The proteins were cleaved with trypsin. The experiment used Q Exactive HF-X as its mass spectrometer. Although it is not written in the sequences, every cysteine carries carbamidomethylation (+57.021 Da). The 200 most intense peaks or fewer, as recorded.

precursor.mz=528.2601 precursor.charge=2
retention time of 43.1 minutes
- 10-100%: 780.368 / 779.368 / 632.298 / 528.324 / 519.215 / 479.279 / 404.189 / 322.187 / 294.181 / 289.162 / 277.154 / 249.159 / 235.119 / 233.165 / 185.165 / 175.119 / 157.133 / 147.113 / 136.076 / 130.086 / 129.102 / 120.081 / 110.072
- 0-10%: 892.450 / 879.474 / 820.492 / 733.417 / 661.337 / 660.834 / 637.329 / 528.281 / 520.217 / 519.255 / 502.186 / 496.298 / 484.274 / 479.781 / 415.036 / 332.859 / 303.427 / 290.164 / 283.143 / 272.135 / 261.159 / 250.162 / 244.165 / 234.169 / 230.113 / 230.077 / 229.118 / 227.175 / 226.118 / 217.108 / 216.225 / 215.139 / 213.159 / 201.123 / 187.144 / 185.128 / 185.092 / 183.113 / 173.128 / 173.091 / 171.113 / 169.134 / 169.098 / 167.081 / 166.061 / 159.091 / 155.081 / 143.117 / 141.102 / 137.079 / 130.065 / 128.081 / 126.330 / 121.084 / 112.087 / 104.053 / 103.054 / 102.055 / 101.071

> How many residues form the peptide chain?
Number of residues: 8.

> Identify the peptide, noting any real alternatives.
YLFLN(deam)DNR - 99%

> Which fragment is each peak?
136.076: imm Y; 120.081: imm F; 249.159: a(2); 289.162: y(2); 779.368: y(6); 519.215: y(4); 277.154: b(2); 632.298: y(5); 175.119: y(1); 233.165: internal LF-CO; 404.189: y(3); 780.368: y(6) isotope; 137.079: imm Y isotope; 892.450: y(7); 272.135: y(2)-NH3; 121.084: imm F isotope; 201.123: internal LN(deam)-CO; 520.217: y(4) isotope; 261.159: internal LF; 234.169: internal LF-CO isotope; 502.186: y(4)-NH3; 229.118: internal LN(deam); 250.162: a(2) isotope; 519.255: precursor-H2O^2+; 112.087: imm R-NH3; 290.164: y(2) isotope; 230.077: internal DN

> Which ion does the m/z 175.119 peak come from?
What appears at m/z 175.119 is y(1), namely the last residue (R), charge 1+.

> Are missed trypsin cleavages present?
Zero.

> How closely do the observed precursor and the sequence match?
Expected m/z 528.2615; deviation -2.6 ppm.